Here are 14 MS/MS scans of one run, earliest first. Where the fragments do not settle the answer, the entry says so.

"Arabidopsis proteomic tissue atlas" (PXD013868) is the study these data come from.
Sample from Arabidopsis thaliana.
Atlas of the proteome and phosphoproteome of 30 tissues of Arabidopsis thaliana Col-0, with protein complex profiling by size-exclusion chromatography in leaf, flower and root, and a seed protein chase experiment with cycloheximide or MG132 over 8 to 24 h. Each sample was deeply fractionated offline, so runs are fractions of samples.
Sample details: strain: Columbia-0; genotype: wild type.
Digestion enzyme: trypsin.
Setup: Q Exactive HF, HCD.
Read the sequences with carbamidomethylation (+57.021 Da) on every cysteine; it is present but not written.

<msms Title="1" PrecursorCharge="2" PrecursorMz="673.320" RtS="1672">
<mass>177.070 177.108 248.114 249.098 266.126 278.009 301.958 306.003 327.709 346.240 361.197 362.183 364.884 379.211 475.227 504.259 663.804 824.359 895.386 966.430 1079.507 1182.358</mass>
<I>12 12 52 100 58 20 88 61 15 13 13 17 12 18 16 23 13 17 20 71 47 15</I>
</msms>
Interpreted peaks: y4 (475.227), y7 (824.359), y8 (895.386), y9 (966.430), y10 (1079.507), b2 (266.126), b3 (379.211), b2-H2O (248.114), b2-NH3 (249.098), b3-H2O (361.197), b3-NH3 (362.183), b5-NH3 (504.259), precursor-H2O++ (663.804)
Best candidate: QHIAAYGEGNER at M+1
Assignment confidence: very likely, 90%
Alternative assignments: none found
PTMs: none | Explained intensity: 65%

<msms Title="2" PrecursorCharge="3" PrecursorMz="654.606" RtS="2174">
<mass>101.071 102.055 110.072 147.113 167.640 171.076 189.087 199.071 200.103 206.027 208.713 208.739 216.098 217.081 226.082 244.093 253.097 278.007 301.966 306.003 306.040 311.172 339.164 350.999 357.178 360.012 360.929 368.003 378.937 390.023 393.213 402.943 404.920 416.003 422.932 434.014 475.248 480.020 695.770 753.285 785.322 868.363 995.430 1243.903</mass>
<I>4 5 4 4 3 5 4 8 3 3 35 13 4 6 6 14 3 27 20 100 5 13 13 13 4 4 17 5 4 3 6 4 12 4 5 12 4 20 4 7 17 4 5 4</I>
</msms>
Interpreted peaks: y1 (147.113), y6 (785.322), y11++ (695.770), y12++ (753.285), b2 (244.093), b3 (357.178), y7-CH4SO (868.363), b2-H2O (226.082), b3-H2O (339.164), a1 (102.055), a2 (216.098), imm. Q (101.071), imm. H (110.072)
Best candidate: ENLVDTQNDM(+15.99)PDCHEK at M+1
Assignment confidence: very likely, 90%
Alternative assignments: none found
PTMs: oxidation on M10 | Explained intensity: 20%

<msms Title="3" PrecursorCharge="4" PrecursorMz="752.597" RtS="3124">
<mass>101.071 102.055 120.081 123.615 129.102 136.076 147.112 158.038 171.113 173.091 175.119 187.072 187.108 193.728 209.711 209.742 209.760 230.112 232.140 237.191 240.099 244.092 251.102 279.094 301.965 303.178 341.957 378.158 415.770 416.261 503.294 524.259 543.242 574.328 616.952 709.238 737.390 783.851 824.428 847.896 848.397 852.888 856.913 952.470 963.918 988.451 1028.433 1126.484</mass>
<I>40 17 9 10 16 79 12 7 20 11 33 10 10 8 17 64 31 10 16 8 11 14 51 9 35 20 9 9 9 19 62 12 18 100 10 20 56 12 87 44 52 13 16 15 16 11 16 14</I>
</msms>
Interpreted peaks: y1 (175.119), y2 (232.140), y3 (303.178), y4 (416.261), y5 (503.294), y6 (574.328), y7 (737.390), y8 (824.428), y9 (952.470), b2 (173.091), b14++ (783.851), b18++ (963.918), b21-H2O++ (1126.484), internal GE (187.072), internal SY (251.102), internal THRE (524.259), imm. Q (101.071), imm. E (102.055), imm. Y (136.076)
Best candidate: TALSTHREEPEDEASSGEQQSYASLAGR at M+1
Assignment confidence: likely, 65%
Alternative assignments: TALSTHREEPEDEASSGEQ(+0.98)QSYASLAGR (long shot, 25%)
Deamidation and a 13C precursor both add about 1 Da.

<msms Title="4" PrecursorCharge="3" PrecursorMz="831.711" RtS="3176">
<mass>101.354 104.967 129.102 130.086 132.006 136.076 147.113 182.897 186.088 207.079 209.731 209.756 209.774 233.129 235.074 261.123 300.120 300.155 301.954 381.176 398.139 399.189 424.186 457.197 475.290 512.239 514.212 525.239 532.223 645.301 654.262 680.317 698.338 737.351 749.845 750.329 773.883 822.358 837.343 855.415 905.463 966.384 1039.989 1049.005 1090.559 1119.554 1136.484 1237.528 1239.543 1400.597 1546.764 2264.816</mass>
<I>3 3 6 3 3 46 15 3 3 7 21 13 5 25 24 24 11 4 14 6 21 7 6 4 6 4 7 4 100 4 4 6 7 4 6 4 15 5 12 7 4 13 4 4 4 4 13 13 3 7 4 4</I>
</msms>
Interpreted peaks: y1 (147.113), y4 (475.290), y8 (905.463), y10 (1090.559), y14 (1546.764), y14++ (773.883), y15++ (855.415), b2 (235.074), b3 (398.139), b5 (654.262), y1-H2O (129.102), y1-NH3 (130.086), a2 (207.079), internal PTEEG (514.212), imm. Y (136.076)
Best candidate: M(+15.99)SYQQEYPTEEGKTDVDSQLK at M+1
Assignment confidence: very likely, 90%
Alternative assignments: none found
PTMs: oxidation on M1 | Explained intensity: 32%

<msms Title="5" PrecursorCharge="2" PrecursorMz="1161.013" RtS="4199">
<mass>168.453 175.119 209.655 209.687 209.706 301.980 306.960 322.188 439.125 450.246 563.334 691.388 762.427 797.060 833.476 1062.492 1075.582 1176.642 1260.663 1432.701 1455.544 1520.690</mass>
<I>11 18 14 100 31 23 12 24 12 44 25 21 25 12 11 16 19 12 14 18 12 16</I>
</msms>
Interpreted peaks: y1 (175.119), y2 (322.188), y3 (450.246), y4 (563.334), y5 (691.388), y6 (762.427), y7 (833.476), y9 (1075.582), y11 (1260.663), y13 (1432.701), b3 (439.125)
Best candidate: YCDGASFSGDGQNQAAQLQFR at M+1
Assignment confidence: near certain, 99%
Alternative assignments: none found
PTMs: only the fixed ones | Explained intensity: 47%

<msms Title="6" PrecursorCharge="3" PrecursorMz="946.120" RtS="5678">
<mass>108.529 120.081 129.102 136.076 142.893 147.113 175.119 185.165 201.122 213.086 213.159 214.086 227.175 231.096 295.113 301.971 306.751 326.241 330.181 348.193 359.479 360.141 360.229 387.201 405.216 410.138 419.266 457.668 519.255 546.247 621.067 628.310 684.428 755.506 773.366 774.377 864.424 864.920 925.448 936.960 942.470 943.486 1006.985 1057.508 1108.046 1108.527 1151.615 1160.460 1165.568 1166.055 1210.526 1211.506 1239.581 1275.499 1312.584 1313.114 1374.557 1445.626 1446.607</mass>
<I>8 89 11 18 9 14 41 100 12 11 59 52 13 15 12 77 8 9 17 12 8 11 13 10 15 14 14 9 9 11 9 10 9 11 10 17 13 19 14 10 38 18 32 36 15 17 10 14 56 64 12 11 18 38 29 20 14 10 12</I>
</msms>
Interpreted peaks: y1 (175.119), y5 (519.255), y15++ (864.424), y17++ (942.470), y18++ (1006.985), y19++ (1057.508), y20++ (1108.046), y21++ (1165.568), y23++ (1312.584), b2 (213.159), b3 (360.229), a2 (185.165), internal TE-H2O (213.086), internal TE (231.096), internal FM(+15.99) (295.113), internal FM(+15.99)D (410.138), imm. F (120.081), imm. Y (136.076), y15++ isotope (864.920)
Best candidate: VIFM(+15.99)DTTEGVSSVIRPYW(+3.99)SEATGDR
Assignment confidence: long shot, 35%
Alternative assignments: anything else (likely, 65%)

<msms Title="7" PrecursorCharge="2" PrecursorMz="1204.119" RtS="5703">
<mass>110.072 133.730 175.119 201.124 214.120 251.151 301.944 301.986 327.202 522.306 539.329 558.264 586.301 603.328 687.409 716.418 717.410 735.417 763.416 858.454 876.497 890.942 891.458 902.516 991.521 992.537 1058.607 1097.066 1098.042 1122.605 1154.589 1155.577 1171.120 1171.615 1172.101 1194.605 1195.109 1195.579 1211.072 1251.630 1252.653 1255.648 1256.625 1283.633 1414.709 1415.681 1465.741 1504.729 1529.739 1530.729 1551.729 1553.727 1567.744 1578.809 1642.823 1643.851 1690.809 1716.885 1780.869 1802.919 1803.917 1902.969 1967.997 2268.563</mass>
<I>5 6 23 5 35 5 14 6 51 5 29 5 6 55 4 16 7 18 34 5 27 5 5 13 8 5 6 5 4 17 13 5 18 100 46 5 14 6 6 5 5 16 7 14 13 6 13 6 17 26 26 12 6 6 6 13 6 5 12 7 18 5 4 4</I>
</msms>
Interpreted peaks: y1 (175.119), y5 (603.328), y6 (716.418), y8 (902.516), y10 (1122.605), y12 (1414.709), y13 (1529.739), y14 (1642.823), b2 (214.120), b3 (327.202), b7 (763.416), b8 (876.497), b9 (991.521), b10 (1154.589), b11 (1283.633), b16 (1802.919), y5-CH4SO (539.329), y5-NH3 (586.301), y10-CH4SO (1058.607), y13-CH4SO (1465.741), a7 (735.417), precursor-CH4SO++ (1171.120), precursor-NH3++ (1194.605), internal HI (251.151), imm. H (110.072), precursor-CH4SO++ isotope (1171.615), precursor-NH3++ isotope (1195.109), b16 isotope (1803.917)
Best candidate: VNLIGEHIDYEGYSVLPM(+15.99)AIR at M+2
Assignment confidence: near certain, 98%
Alternative assignments: none found
PTMs: oxidation on M18 | Explained intensity: 65%

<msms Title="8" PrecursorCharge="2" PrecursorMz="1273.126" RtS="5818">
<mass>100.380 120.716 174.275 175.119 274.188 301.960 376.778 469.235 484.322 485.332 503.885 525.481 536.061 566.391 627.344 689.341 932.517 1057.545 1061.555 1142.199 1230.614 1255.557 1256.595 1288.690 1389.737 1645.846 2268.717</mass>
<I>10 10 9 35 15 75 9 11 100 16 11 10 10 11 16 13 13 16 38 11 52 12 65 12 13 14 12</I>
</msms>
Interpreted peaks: y1 (175.119), y2 (274.188), y4 (484.322), y8 (932.517), y9 (1061.555), y11 (1288.690), y12 (1389.737), y15 (1645.846), y19++ (1057.545)
Best candidate: AGDSTPEELANATQVQ(+0.98)GDYLPIVR
Assignment confidence: very likely, 90%
Alternative assignments: none found
PTMs: deamidation on Q16 | Explained intensity: 42%

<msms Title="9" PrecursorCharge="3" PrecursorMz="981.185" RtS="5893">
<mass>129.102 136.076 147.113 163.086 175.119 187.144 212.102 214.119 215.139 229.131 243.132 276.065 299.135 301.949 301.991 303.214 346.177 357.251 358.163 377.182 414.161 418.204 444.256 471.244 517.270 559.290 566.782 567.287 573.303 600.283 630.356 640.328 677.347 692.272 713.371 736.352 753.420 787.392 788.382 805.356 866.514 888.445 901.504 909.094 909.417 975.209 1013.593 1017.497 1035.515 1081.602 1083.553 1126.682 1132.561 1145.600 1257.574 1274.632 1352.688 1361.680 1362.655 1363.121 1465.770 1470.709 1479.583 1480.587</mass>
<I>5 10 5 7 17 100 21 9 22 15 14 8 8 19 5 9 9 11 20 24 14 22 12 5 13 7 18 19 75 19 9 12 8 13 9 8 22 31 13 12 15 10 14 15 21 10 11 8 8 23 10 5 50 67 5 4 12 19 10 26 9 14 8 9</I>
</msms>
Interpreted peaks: y1 (175.119), y3 (418.204), y4 (517.270), y5 (630.356), y8 (901.504), y10 (1145.600), y10++ (573.303), y11 (1274.632), y12 (1361.680), b2 (243.132), b3 (358.163), b4 (471.244), b5 (600.283), b6 (713.371), b12 (1352.688), b13 (1465.770), y10-CH4SO (1081.602), a2 (215.139), internal PEKADV (640.328)
Best candidate: IEDIELPEKADVLISEPM(+15.99)GTLLVNER at M+2
Assignment confidence: near certain, 99%
Alternative assignments: none found
PTMs: oxidation on M18 | Explained intensity: 36%

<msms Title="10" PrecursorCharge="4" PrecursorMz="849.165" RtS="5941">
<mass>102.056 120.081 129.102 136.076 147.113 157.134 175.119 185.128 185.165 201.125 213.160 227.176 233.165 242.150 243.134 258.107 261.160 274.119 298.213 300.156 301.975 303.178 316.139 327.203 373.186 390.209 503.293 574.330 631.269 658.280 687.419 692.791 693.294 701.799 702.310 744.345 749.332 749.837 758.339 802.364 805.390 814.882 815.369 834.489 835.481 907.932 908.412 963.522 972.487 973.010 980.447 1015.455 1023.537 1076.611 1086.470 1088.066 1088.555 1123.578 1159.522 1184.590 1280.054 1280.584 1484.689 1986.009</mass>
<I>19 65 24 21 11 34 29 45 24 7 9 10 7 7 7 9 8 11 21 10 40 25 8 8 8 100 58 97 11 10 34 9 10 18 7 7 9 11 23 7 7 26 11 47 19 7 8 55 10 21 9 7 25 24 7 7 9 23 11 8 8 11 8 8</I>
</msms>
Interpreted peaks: y1 (175.119), y2 (303.178), y3 (390.209), y4 (503.293), y5 (574.330), y6 (687.419), y7 (834.489), y8 (963.522), y9 (1076.611), b6 (631.269), b6++ (316.139), b9 (1015.455), b13++ (658.280), b14++ (701.799), b15++ (758.339), b16++ (814.882), y3-NH3 (373.186), b14-H2O++ (692.791), b15-H2O++ (749.332), internal LA-CO (157.134), internal LA (185.128), internal SI (201.125), internal IL (227.176), internal FI-CO (233.165), internal QL (242.150), internal LE (243.134), internal EQ (258.107), internal FI (261.160), internal ILA (298.213), internal LAD (300.156), imm. E (102.056), imm. F (120.081), b14-H2O++ isotope (693.294), b15-H2O++ isotope (749.837)
Best candidate: HGNAHNPTWAGGDSILADSGTEQLEFIALSQR at M+1
Assignment confidence: very likely, 95%
Alternative assignments: none found
PTMs: none | Explained intensity: 69%

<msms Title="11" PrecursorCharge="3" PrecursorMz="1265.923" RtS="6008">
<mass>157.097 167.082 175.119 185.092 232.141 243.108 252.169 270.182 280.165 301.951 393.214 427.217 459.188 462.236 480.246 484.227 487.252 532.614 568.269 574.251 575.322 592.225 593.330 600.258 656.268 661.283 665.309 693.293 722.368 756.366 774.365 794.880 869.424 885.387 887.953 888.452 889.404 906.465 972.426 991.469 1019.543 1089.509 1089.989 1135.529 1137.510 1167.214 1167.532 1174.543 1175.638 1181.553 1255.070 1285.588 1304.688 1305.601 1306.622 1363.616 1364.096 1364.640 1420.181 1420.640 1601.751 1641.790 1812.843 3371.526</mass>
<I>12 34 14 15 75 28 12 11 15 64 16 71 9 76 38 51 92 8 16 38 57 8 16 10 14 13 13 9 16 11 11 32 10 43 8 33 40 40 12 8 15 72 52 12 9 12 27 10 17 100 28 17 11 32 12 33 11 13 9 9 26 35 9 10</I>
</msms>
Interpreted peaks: y1 (175.119), y2 (232.141), y4 (484.227), y6 (656.268), y8 (885.387), y10 (1135.529), y10++ (568.269), y14++ (794.880), y20++ (1089.509), y22++ (1181.553), y23++ (1255.070), y24++ (1305.601), b4-H2O (393.214), b5-H2O (480.246), b6-H2O (593.330), b7-H2O (722.368), b15-NH3 (1601.751), b18-NH3 (1812.843), internal PSIE (427.217)
Best candidate: Q(+0.98)ALPSIEMSLDTFPSPGGYNTPEQVHLTQGDHDGR
Assignment confidence: toss-up, 60%
Alternative assignments: QALPSIEMSLDTFPSPGGYNTPEQVHLTQGDHDGR at M+1 (long shot, 30%)
Deamidation and a 13C precursor both add about 1 Da.

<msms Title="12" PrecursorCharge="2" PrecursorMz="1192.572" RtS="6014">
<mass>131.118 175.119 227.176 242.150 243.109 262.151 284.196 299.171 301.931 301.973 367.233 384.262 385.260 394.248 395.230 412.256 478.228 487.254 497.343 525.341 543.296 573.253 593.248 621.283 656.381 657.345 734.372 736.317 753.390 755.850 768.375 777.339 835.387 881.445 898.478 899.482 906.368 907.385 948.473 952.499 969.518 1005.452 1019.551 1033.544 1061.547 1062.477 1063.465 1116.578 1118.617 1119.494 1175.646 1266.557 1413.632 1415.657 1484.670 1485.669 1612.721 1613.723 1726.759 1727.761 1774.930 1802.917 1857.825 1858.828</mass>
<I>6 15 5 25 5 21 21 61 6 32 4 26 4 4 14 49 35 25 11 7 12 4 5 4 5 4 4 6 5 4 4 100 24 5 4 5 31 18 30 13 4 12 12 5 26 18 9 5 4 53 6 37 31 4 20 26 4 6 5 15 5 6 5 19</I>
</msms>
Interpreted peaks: y1 (175.119), y2 (262.151), y4 (478.228), y5 (593.248), y7 (777.339), y8 (906.368), y9 (1005.452), y10 (1062.477), y11 (1119.494), y12 (1266.557), y13 (1413.632), y14 (1484.670), y15 (1612.721), y16 (1726.759), y17 (1857.825), b2 (242.150), b3 (299.171), b4 (412.256), b5 (525.341), b6 (656.381), b8 (898.478), b9 (969.518), b10 (1116.578), b4-H2O (394.248), b4-NH3 (395.230), b7-NH3 (753.390), b8-NH3 (881.445), b9-NH3 (952.499), a4 (384.262), a5 (497.343), internal LI (227.176), internal NQ (243.109), internal GLI (284.196), b8 isotope (899.482), y14 isotope (1485.669), y15 isotope (1613.723), y16 isotope (1727.761), y17 isotope (1858.828)
Best candidate: IQGLIMNQAFFGGVEPSDSESR at M+2
Assignment confidence: near certain, 99%
Alternative assignments: none found
PTMs: none | Explained intensity: 73%

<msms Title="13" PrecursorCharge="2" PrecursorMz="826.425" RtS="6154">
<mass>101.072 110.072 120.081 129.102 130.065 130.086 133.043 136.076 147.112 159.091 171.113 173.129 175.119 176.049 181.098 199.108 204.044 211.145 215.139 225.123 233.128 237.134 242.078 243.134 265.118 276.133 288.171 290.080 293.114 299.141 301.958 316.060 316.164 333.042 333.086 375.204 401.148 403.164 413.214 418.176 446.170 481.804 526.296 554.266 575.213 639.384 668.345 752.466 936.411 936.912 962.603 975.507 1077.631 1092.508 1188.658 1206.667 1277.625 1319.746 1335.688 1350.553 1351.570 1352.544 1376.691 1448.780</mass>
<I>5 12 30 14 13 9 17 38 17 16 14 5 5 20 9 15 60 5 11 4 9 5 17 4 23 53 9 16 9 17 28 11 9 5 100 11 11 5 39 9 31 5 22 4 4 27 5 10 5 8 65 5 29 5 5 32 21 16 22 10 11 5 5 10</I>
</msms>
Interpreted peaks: y1 (147.112), y3 (413.214), y4 (526.296), y5 (639.384), y6 (752.466), y8 (962.603), y8++ (481.804), y9 (1077.631), y10 (1206.667), y11 (1319.746), b1 (204.044), b2 (333.086), b3 (446.170), b4 (575.213), b11 (1376.691), y1-H2O (129.102), y1-NH3 (130.086), y10-H2O (1188.658), a1 (176.049), a3 (418.176), internal PL (211.145), internal EL-CO (215.139), internal EL-H2O (225.123), internal EL (243.134), imm. H (110.072), imm. C(cam) (133.043)
Best candidate: (+43.01)-CELEDPLILIHEK
Assignment confidence: very likely, 90%
Alternative assignments: none found
PTMs: carbamylation on the N-terminus | Explained intensity: 54%

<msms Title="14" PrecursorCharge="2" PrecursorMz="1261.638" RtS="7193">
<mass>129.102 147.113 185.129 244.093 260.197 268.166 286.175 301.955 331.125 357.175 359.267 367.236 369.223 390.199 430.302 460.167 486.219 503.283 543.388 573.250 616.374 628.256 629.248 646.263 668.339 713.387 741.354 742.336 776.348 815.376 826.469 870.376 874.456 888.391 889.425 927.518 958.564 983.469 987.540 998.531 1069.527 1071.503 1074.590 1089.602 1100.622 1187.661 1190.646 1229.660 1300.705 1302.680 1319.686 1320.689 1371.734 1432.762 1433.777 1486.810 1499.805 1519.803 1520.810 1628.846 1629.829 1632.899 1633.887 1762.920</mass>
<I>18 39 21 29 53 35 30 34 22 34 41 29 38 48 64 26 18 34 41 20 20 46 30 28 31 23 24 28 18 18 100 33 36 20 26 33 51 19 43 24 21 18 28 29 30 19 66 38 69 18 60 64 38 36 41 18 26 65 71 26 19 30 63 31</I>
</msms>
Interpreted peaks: y1 (147.113), y2 (260.197), y3 (359.267), y4 (430.302), y5 (543.388), y9 (958.564), y10 (1089.602), y11 (1190.646), y12 (1319.686), y13 (1432.762), y14 (1519.803), y15 (1632.899), b6 (646.263), b8 (888.391), y1-H2O (129.102), y12-NH3 (1302.680), b6-H2O (628.256), b6-NH3 (629.248), b7-H2O (741.354), b7-NH3 (742.336), b8-H2O (870.376), b9-H2O (983.469), b10-NH3 (1071.503), internal SEN (331.125), internal NEL (357.175), internal SENE (460.167), internal ENEL (486.219), y12 isotope (1320.689), y13 isotope (1433.777), y14 isotope (1520.810)
Best candidate: SVSENELELSLETMSNDVLAVIK at M+2
Assignment confidence: near certain, 99%
Alternative assignments: none found
PTMs: none | Explained intensity: 50%